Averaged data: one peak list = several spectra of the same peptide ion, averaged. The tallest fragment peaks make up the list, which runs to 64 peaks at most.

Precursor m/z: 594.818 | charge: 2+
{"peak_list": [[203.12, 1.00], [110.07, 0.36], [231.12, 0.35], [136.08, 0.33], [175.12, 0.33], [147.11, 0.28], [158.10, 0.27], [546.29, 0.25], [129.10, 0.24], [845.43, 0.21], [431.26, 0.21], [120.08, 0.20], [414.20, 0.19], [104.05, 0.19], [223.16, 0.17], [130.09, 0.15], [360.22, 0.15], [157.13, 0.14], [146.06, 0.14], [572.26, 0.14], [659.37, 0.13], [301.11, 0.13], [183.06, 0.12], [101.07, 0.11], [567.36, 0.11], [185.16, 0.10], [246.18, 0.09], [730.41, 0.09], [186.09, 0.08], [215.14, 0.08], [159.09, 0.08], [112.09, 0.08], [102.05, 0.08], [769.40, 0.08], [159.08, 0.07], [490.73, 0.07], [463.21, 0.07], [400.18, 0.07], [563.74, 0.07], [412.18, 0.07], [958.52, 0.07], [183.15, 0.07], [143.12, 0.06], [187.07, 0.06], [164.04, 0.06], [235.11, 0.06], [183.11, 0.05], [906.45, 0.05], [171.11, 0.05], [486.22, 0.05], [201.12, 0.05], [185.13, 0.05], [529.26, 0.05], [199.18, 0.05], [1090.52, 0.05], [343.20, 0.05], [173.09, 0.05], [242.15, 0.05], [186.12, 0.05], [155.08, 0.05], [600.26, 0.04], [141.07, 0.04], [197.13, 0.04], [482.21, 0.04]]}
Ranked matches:
#1 MVIN(+0.98)ALN(+0.98)ANVK (confidence 0.98)
Monoisotopic mass: 1187.6220 Da | Explained intensity: 44% | Order taken from the database: M1-V2
Marked peaks: y1 147.11; y2 246.18; y3 360.22; y4 431.26; y5 546.29; y6 659.37; y7 730.41; y8 845.43; y9 958.52; b2 231.12; y1-H2O 129.10; y1-NH3 130.09; y3-NH3 343.20; y5-NH3 529.26; a2 203.12; int N(+0.98)AN 301.11; int N(+0.98)ANV 400.18; immonium M 104.05

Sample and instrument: The sample derives from Escherichia coli. The data were collected using HCD fragmentation.